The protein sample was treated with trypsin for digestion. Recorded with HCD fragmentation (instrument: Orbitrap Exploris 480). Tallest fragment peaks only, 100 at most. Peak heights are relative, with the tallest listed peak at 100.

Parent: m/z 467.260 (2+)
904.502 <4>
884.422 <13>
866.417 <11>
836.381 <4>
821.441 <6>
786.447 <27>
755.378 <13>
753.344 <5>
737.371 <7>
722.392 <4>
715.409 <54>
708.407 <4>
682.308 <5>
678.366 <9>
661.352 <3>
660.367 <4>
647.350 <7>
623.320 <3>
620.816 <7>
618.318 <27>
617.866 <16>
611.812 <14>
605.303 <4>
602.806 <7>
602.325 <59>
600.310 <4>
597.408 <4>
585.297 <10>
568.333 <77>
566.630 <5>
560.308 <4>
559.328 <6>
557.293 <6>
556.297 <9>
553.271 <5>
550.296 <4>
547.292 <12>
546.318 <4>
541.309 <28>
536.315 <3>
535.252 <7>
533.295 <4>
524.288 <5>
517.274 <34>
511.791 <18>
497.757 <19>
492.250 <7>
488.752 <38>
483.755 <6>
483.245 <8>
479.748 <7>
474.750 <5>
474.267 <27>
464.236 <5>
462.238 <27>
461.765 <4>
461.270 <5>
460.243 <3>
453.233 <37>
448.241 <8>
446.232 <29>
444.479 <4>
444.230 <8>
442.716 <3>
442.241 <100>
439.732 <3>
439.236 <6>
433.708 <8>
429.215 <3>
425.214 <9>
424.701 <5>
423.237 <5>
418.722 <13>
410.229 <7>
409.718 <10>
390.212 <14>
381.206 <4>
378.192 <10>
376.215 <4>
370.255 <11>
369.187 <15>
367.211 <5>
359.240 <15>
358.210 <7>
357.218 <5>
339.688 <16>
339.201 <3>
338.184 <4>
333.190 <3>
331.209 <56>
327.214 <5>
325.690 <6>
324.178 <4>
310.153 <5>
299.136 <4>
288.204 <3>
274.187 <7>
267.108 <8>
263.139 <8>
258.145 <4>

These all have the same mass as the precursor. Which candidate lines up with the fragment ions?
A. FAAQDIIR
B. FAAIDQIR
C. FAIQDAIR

C
A count of matched b and y ions gives 4 for A, 4 for B and 7 for C.

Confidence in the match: 99%
Matched peaks:
| m/z | ion |
|---|---|
| 442.24 | b(4)-H2O |
| 602.33 | y(5) |
| 715.41 | y(6) |
| 474.27 | y(4) |
| 786.45 | y(7) |
| 359.24 | y(3) |
| 585.30 | y(5)-NH3 |
| 358.21 | y(6)++ |
| 288.20 | y(2) |
Probable co-eluting peptide: RGIDVHTGSAVEKVEHTADGVR, charge 5, m/z 467.44; its peaks: y(2) 274.19, b(3) 327.21, y(3) 331.21, y(4) 446.23, y(5) 517.27, b(5) 541.31, y(6) 618.32, b(6) 678.37, y(7) 755.38, y(8) 884.42